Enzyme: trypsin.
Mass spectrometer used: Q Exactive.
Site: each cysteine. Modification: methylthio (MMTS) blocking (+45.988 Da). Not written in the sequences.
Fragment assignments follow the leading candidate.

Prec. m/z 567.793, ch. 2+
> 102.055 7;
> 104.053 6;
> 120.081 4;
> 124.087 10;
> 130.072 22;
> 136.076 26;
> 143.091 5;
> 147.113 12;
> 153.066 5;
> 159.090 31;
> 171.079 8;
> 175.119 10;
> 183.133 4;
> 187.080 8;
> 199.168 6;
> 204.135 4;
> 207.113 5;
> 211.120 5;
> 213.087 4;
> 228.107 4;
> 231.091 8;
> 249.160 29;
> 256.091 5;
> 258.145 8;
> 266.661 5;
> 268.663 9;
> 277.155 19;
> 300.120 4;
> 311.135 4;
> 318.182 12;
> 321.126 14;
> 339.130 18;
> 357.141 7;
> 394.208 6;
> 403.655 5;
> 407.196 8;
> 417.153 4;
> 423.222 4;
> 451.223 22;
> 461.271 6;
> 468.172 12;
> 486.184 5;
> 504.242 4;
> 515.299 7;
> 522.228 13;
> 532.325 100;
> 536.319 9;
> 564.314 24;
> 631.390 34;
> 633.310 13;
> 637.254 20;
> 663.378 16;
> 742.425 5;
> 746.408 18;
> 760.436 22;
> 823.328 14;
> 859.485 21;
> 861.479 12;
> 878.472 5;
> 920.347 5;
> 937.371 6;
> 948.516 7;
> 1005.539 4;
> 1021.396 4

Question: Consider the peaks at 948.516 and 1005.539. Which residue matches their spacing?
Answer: They sit 57.023 apart, and that matches glycine (G) (residue mass 57.021).

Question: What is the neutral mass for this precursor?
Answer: Neutral mass = 2 × (m/z − 1.00728) = 1133.571 Da.

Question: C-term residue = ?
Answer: That is arginine (R).

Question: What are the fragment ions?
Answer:
175.119  y1
532.325  y4
631.390  y5
760.436  y6
861.479  y7
948.516  y8
1005.539  y9
515.299  y4-17
742.425  y6-18
256.091  b3-18
357.141  b4-18
486.184  b5-18
102.055  a1
120.081  immonium F

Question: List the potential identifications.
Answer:
* EGSTEVPLFR (99%)

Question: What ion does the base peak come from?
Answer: m/z 532.325 represents y4, namely the last 4 residues (PLFR), charge 1+.